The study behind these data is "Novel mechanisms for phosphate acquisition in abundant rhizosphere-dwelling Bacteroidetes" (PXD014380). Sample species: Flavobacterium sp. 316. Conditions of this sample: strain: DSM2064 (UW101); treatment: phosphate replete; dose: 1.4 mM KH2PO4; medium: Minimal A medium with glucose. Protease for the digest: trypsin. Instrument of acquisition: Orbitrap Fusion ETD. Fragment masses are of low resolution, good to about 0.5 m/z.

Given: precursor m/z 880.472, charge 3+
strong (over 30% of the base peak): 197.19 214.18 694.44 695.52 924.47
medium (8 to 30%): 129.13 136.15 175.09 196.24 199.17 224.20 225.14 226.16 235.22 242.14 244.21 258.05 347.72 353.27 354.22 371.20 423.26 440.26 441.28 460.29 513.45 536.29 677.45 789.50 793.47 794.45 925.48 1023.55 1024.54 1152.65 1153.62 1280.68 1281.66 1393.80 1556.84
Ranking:
  QLESLGLDKVYLQEVMVPHWVR	firm
Chemical formula: C121H191N31O33S | Explained intensity: 78% | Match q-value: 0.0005 | Precursor neutral mass: 2638.394 Da | Stretches of unproven order: Q1-L2, S4-V10, P18-H19
Ion assignments:
* 175.09 = y1
* 460.29 = y3
* 694.44 = y5
* 347.72 = y5²⁺
* 793.47 = y6
* 924.47 = y7
* 1023.55 = y8
* 1152.65 = y9
* 1280.68 = y10
* 1393.80 = y11
* 1556.84 = y12
* 242.14 = b2
* 371.20 = b3
* 789.50 = b20³⁺
* 677.45 = y5-NH3
* 224.20 = b2-H2O
* 225.14 = b2-NH3
* 353.27 = b3-H2O
* 354.22 = b3-NH3
* 440.26 = b4-H2O
* 441.28 = b4-NH3
* 214.18 = a2
* 136.15 = immonium Y
* 695.52 = y5 isotope
* 794.45 = y6 isotope
* 925.48 = y7 isotope
* 1024.54 = y8 isotope
* 1153.62 = y9 isotope
* 1281.66 = y10 isotope